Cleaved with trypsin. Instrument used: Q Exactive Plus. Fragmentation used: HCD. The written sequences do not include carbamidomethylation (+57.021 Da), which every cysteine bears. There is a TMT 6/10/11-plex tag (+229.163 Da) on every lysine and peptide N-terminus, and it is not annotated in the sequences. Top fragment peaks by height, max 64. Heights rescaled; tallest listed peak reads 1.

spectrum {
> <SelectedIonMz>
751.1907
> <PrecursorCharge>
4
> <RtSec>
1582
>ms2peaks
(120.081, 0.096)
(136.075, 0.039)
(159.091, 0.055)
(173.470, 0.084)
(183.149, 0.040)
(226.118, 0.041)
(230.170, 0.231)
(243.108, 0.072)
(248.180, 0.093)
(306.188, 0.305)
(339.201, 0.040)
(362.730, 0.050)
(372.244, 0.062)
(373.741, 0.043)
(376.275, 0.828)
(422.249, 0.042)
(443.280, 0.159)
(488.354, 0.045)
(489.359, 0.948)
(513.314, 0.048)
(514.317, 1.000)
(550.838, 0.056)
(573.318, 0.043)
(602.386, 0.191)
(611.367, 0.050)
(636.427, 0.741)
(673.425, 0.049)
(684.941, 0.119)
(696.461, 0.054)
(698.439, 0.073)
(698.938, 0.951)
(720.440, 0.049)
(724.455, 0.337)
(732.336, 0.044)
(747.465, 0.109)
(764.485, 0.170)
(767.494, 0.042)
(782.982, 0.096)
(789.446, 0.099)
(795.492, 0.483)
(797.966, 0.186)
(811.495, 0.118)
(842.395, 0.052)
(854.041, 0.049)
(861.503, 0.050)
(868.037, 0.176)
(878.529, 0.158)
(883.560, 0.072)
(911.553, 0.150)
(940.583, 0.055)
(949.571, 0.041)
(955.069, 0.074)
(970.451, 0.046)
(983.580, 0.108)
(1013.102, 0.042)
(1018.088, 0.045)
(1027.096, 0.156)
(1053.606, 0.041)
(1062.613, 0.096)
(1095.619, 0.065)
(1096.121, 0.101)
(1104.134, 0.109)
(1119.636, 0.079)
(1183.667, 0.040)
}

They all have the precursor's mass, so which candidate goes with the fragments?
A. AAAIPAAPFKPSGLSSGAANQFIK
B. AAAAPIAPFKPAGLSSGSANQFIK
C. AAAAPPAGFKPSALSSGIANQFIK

It's B: AAAAPIAPFKPAGLSSGSANQFIK. Totals of matched b and y ions: 17 for A, 25 for B and 14 for C.

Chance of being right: 99%
Fragment ions: 514.317: b4, 698.938: b10 2+, 489.359: y2, 376.275: y1, 636.427: y3, 795.492: b7, 724.455: b6, 230.170: tag ion, 602.386: int. PFK, 868.037: b14 2+, 764.485: y4, 443.280: b3, 878.529: y5, 1027.096: b18 2+, 911.553: b15 2+, 811.495: b13 2+, 747.465: b11 2+, 1104.134: y17 2+, 983.580: b17 2+, 1096.121: y17-NH3 2+ isotope, 782.982: b12 2+, 120.081: imm(F), 1062.613: b19 2+, 1119.636: b20 2+, 955.069: b16 2+, 883.560: int. PIAPFK, 243.108: int. NQ, 1095.619: y17-NH3 2+, 372.244: b2, 696.461: a6, 611.367: b5, 861.503: y5-NH3, 673.425: int. APFK, 1018.088: b18-H2O 2+, 767.494: a7, 949.571: y6, 226.118: int. PAG, 1053.606: b19-H2O 2+, 1183.667: b21 2+, 339.201: int. PAGL